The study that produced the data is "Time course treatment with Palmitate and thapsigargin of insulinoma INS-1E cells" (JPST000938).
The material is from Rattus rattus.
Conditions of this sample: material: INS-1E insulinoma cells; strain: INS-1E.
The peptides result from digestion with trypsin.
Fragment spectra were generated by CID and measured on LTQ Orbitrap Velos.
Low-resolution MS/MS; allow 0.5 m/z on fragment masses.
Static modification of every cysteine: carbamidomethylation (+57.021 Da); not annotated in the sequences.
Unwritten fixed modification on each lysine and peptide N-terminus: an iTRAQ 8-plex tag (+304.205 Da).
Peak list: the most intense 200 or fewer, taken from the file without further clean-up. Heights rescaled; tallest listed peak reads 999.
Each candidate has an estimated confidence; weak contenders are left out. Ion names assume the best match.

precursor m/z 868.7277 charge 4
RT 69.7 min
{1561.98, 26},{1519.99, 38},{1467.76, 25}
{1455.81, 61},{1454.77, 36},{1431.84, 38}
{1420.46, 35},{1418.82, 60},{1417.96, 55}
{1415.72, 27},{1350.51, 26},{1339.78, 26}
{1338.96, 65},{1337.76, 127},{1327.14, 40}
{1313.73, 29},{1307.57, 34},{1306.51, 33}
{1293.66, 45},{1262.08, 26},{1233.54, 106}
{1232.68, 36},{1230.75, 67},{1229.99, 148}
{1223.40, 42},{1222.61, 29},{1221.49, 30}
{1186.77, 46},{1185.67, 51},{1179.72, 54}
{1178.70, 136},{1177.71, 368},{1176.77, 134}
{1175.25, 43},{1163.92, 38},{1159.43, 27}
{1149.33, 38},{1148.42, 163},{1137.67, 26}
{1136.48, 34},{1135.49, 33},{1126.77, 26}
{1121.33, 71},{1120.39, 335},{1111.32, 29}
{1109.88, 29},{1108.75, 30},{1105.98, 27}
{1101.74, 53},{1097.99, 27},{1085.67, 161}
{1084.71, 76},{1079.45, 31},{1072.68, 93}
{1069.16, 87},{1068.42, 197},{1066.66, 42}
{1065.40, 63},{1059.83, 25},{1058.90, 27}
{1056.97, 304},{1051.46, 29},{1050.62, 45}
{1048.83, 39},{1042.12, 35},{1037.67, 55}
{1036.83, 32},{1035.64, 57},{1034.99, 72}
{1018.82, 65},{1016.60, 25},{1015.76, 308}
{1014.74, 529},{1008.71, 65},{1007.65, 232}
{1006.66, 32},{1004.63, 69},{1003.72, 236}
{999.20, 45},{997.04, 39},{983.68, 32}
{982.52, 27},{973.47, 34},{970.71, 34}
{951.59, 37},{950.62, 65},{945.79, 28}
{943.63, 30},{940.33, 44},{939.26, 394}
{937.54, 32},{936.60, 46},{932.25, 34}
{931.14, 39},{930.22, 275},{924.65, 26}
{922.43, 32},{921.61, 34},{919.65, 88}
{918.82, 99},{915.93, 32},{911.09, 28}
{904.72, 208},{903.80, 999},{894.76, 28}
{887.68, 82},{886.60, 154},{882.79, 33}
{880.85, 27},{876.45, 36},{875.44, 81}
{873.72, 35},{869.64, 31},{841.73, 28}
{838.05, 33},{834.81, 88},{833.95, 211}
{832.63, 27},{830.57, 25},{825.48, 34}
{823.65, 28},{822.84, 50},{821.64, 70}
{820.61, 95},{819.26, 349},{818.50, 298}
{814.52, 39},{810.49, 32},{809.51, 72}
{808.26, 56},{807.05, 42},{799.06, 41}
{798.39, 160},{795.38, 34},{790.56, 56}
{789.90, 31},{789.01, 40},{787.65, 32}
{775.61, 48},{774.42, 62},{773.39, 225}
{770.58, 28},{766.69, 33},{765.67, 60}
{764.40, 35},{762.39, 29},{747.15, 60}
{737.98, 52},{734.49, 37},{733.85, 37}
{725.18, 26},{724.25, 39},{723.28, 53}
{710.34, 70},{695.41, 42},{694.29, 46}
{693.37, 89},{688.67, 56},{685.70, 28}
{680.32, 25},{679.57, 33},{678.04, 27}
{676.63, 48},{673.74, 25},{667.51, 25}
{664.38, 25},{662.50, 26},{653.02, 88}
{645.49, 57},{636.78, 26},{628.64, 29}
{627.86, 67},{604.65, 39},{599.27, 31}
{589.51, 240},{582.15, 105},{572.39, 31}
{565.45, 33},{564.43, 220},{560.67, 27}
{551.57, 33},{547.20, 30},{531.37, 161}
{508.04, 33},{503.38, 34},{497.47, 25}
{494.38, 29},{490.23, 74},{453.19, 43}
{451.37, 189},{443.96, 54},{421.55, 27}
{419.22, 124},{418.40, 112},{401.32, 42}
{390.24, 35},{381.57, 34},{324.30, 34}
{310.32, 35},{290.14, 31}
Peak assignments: none made
Potential peptides: no confident match
Observed mass: 3470.882 Da